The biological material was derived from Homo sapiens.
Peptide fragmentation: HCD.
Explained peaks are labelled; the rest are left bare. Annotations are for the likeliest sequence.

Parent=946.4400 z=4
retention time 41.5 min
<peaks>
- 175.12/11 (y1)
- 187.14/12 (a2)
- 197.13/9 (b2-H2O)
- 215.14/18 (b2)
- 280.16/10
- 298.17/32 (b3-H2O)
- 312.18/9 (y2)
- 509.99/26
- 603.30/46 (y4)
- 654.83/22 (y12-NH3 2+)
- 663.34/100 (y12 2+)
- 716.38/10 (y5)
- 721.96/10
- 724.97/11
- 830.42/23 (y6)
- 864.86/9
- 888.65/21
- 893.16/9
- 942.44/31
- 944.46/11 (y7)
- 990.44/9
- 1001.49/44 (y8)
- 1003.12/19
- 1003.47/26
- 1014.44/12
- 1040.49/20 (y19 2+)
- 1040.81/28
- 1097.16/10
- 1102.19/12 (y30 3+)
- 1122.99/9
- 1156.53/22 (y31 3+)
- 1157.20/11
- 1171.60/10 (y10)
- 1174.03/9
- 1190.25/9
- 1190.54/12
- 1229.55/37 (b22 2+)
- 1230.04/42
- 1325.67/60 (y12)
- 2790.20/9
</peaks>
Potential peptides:
- LTTYGQLSN[+0.9840]GDHHFMHDAVFGQPGGLGNNIYQHR (leaning)
- LTTYGQ[+0.9840]LSNGDHHFMHDAVFGQPGGLGNNIYQHR (doubtful)
The fragments leave the site open.
From protein: YTH domain-containing family protein 1 (YTHDF1, Q9BYJ9); Residues: 86-119; Protein's organism: Homo sapiens